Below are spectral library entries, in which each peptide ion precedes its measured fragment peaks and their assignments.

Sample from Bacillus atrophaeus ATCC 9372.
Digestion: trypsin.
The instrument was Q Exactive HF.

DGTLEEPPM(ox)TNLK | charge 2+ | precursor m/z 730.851
	129.102 | 8 y1-H2O
	147.112 | 3 y1
	169.133 | 3
	173.055 | 2 b2
	187.144 | 5 int TL-CO
	197.128 | 3 int TL-H2O
	215.139 | 8 int TL
	228.097 | 8
	230.077 | 2
	238.082 | 2
	243.133 | 14 int LE
	246.108 | 7 a3
	254.150 | 3
	256.092 | 27 b3-H2O
	259.091 | 4 int EE
	274.103 | 36 b3
	288.202 | 3
	326.170 | 3 int TLE-H2O
	340.114 | 3
	341.180 | 10
	344.182 | 3 int TLE
	359.191 | 2 a4
	367.122 | 6
	369.175 | 15 b4-H2O
	372.178 | 4 int LEE
	385.133 | 6
	387.187 | 4 b4
	408.718 | 9 y7 2+
	452.212 | 2
	453.197 | 4 int EEPP
	470.224 | 3
	475.284 | 5 y4
	480.207 | 4
	488.234 | 2 a5
	496.165 | 5
	498.220 | 11 b5-H2O
	514.178 | 4
	516.228 | 6 b5
	582.238 | 2
	622.323 | 2 y5
	624.329 | 3
	627.260 | 8 b6-H2O
	645.266 | 2 b6
	655.374 | 4 y6-CH4SO
	670.316 | 2
	688.325 | 3
	719.378 | 11 y6
	720.892 | 3
	721.392 | 5
	734.411 | 3
	752.429 | 53 y7-CH4SO
	798.420 | 5 y7-H2O
	799.401 | 4 y7-NH3
	816.427 | 100 y7
	863.460 | 8
	881.476 | 7 y8-CH4SO
	927.458 | 12 y8-H2O
	945.470 | 17 y8
	992.490 | 3
	1010.515 | 8 y9-CH4SO
	1056.499 | 6 y9-H2O
	1074.511 | 15 y9
	1123.586 | 2
	1187.588 | 4 y10
Estimated confidence: 0.99

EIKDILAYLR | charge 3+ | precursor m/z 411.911
	86.097 | 100 immonium L/I
	102.510 | 3
	106.086 | 7
	129.102 | 21
	130.087 | 3
	136.075 | 17 immonium Y
	156.113 | 4
	158.093 | 6 y1-NH3
	175.118 | 28 y1
	197.127 | 3
	199.180 | 5
	201.123 | 6
	207.112 | 8 int AY-CO
	212.983 | 3
	215.139 | 4 a2
	230.904 | 3
	230.949 | 6
	235.107 | 7 int AY
	238.964 | 4
	244.128 | 4 int KD
	248.916 | 5
	249.159 | 6
	266.927 | 4
	270.981 | 4
	271.176 | 11 y2-NH3
	277.171 | 5
	288.202 | 21 y2
	288.990 | 5
	303.455 | 11
	310.885 | 3
	311.202 | 6
	345.113 | 3
	353.220 | 3 b3-H2O
	357.213 | 7 int IKD
	428.252 | 3
	434.239 | 4 y3-NH3
	450.235 | 4
	451.265 | 43 y3
	468.244 | 31 b4-H2O
	486.257 | 12 b4
	498.286 | 3
	522.302 | 93 y4
	533.251 | 4
	536.308 | 8
	553.336 | 10
	554.328 | 4
	571.343 | 3 a5
	581.329 | 26 b5-H2O
	597.293 | 6
	599.338 | 12 b5
	635.386 | 8 y5
	694.415 | 6 b6-H2O
Estimated confidence: 0.99

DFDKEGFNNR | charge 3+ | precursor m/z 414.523
	86.097 | 100
	88.040 | 4 a1
	101.071 | 3
	119.085 | 3
	120.081 | 18 immonium F
	129.102 | 19
	130.086 | 3
	131.118 | 14
	136.076 | 34
	143.118 | 27
	147.112 | 3
	154.097 | 4
	155.081 | 5
	157.133 | 11
	171.112 | 10
	175.086 | 4
	175.119 | 18 y1
	182.092 | 9
	185.128 | 7
	199.107 | 6
	200.103 | 4
	209.092 | 3
	225.123 | 5
	226.118 | 5
	227.101 | 6
	235.107 | 20 a2
	235.143 | 5
	242.149 | 9
	244.128 | 3
	275.143 | 6
	279.097 | 4
	281.160 | 3
	289.160 | 3 y2
	299.171 | 3
	306.158 | 10
	322.174 | 52
	344.975 | 4
	386.177 | 3 y3-NH3
	403.207 | 7 y3
	407.875 | 4
	417.246 | 13
	432.720 | 3 y7 2+
	434.254 | 15
	463.720 | 5
	490.733 | 3
	499.240 | 3
	499.745 | 3
	507.760 | 3
	546.286 | 13
	549.277 | 17
	554.268 | 7
	554.763 | 10 y9-H2O 2+
	555.258 | 8 y9-NH3 2+
	607.294 | 9 y5
	643.340 | 25
	647.281 | 3
	664.308 | 23
	674.271 | 3 b6-H2O
	736.333 | 8 y6
	810.353 | 2
	827.370 | 34
	926.445 | 7
	927.435 | 6
	928.427 | 3
Estimated confidence: 0.99

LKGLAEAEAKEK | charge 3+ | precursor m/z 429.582
	98.985 | 61
	101.071 | 6
	102.055 | 14 immonium E
	129.092 | 7
	129.102 | 100 y1-H2O
	130.086 | 5 y1-NH3
	132.525 | 4
	133.850 | 4
	134.133 | 4
	143.118 | 19
	145.097 | 28
	147.112 | 14 y1
	149.044 | 7
	157.133 | 26
	167.055 | 14
	171.112 | 16
	173.092 | 35
	175.120 | 5
	185.128 | 8
	200.138 | 5
	201.086 | 10
	201.123 | 4
	208.953 | 35
	240.133 | 4
	242.148 | 7
	243.144 | 11
	254.151 | 5
	258.142 | 6 y2-H2O
	276.154 | 4 y2
	293.927 | 5
	311.169 | 4
	311.937 | 8
	317.217 | 5
	317.865 | 4
	318.921 | 11
	338.183 | 6 y6 2+
	341.017 | 13
	359.028 | 100
	404.249 | 6 y3
	411.883 | 6
	420.217 | 6
	438.226 | 7 y8 2+
	458.231 | 5
	475.285 | 16 y4
	485.283 | 35
	523.274 | 7 y10 2+
	586.328 | 25 y5-H2O
	604.327 | 8 y5
	612.364 | 4 b6
	674.384 | 20
	675.370 | 22 y6
	685.397 | 26
	785.349 | 4
	804.409 | 9 y7
	805.397 | 5
	875.437 | 11 y8
Estimated confidence: 0.99